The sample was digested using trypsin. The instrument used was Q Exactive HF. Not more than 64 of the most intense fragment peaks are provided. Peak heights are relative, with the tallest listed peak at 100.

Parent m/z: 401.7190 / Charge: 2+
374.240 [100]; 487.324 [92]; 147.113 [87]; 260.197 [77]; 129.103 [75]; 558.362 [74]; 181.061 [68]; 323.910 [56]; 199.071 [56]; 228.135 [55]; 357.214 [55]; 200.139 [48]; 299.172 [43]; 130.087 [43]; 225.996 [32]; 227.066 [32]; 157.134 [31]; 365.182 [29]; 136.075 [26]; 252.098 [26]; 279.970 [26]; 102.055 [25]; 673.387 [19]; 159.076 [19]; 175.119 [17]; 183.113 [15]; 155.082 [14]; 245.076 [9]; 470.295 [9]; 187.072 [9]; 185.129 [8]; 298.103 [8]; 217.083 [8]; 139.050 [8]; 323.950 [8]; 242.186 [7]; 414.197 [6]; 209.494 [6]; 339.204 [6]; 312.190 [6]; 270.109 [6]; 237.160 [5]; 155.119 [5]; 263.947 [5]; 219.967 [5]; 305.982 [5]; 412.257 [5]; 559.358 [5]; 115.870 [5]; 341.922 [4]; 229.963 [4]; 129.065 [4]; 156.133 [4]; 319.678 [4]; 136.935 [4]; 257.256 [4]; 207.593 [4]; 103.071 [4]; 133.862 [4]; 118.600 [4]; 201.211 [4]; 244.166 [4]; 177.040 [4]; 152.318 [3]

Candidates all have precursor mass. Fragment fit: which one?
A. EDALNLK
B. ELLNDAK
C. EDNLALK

EDALNLK, option A. The matched b and y ions number 8 for A, 2 for B and 5 for C.

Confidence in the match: 0.99
Annotated peaks: 102.055 is a1, 129.103 is y1-H2O, 130.087 is y1-NH3, 147.113 is y1, 157.134 is internal-AL-CO, 159.076 is internal-DA-CO, 185.129 is internal-AL, 187.072 is internal-DA, 200.139 is internal-LN-CO, 217.083 is a2, 227.066 is b2-H2O, 228.135 is internal-LN, 242.186 is y2-H2O, 244.166 is y4++, 245.076 is b2, 260.197 is y2, 298.103 is b3-H2O, 299.172 is internal-ALN, 357.214 is y3-NH3, 374.240 is y3, 412.257 is internal-ALNL, 414.197 is internal-DALN, 470.295 is y4-NH3, 487.324 is y4, 558.362 is y5, 673.387 is y6